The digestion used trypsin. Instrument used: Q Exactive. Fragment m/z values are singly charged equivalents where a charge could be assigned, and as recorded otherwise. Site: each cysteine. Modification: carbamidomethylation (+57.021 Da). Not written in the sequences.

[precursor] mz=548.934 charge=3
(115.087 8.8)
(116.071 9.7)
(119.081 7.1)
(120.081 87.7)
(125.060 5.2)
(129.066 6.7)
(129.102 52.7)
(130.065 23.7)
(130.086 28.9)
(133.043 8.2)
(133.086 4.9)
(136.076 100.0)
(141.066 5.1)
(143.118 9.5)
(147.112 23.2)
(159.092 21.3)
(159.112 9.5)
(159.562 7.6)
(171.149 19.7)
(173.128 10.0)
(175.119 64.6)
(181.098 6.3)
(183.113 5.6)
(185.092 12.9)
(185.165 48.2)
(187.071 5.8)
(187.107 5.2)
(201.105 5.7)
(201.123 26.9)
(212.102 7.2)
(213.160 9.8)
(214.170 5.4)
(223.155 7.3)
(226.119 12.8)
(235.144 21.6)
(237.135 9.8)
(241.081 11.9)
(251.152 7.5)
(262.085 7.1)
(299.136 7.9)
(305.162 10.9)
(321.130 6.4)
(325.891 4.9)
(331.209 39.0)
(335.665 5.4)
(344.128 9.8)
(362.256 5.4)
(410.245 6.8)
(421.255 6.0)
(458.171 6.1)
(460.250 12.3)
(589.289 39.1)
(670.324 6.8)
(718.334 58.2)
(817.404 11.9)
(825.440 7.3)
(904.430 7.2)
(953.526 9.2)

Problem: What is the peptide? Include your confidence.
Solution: LVGGPMDASVEEEGVR, probability 0.99

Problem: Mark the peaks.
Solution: 175.119 is y1; 185.165 is a2; 212.102 is GGP internal; 213.160 is b2; 331.209 is y3; 344.128 is PMD internal; 460.250 is y4; 589.289 is y5; 670.324 is b7; 718.334 is y6; 817.404 is y7; 904.430 is y8

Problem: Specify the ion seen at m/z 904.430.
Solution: The ion at m/z 904.430 is y8, corresponding to the last 8 residues (SVEEEGVR), charge 1+.

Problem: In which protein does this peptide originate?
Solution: Cystatin-C (CST3, P01034), residues 35 to 50.

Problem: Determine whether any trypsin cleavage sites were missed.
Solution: No missed sites.